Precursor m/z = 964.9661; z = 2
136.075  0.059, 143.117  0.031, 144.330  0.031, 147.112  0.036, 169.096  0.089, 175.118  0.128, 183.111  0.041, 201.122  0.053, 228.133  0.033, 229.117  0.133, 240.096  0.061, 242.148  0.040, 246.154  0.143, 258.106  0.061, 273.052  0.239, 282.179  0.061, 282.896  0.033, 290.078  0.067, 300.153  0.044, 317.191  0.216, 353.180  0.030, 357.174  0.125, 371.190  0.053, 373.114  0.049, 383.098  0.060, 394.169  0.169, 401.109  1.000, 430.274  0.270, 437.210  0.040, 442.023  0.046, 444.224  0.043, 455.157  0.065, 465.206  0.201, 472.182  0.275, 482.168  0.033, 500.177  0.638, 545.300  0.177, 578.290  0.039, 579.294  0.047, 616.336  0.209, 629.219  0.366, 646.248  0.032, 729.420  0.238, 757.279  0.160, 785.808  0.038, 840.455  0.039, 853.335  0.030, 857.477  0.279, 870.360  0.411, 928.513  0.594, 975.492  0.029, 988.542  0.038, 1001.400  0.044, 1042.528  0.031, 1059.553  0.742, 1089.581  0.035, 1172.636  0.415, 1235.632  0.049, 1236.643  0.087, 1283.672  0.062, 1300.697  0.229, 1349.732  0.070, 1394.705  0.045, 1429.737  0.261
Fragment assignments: 175.118 = y1 +R | 246.154 = y2 +A | 317.191 = y3 +A | 430.274 = y4 +L | 545.300 = y5 +D | 616.336 = y6 +A | 729.420 = y7 +L | 857.477 = y8 +Q | 928.513 = y9 +A | 1059.553 = y10 +M | 1172.636 = y11 +L | 1300.697 = y12 +Q | 1429.737 = y13 +E | 273.052 = b2 +C(+39.99)E | 401.109 = b3 +Q | 500.177 = b4 +V | 629.219 = b5 +E | 757.279 = b6 +Q | 870.360 = b7 +L | 1001.400 = b8 +M | 840.455 = y8-NH3 | 1042.528 = y10-NH3 | 1283.672 = y12-NH3 | 383.098 = b3-H2O | 482.168 = b4-H2O | 853.335 = b7-NH3 | 373.114 = a3 | 472.182 = a4 | 201.122 = int(VE-CO) | 228.133 = int(QV) | 229.117 = int(VE) | 240.096 = int(EQ-H2O) | 242.148 = int(QL) | 258.106 = int(EQ) | 300.153 = int(LAD) | 353.180 = int(EQL-H2O) | 357.174 = int(EQV) | 371.190 = int(EQL) | 444.224 = int(QLMA)
Proposed peptide: C(+39.99)EQVEQLMAQLADLAAR (prob. 75%); else something unlisted (prob. 25%)
Observed mass: 1927.918 Da

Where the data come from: The sample derives from Sparus aurata. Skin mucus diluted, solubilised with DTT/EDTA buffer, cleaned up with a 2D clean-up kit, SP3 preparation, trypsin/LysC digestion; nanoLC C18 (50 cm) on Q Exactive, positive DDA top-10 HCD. Experimental condition: material: skin mucus; treatment: repeated net-handling. Digestion of the proteins employed trypsin. Source instrument: Q Exactive.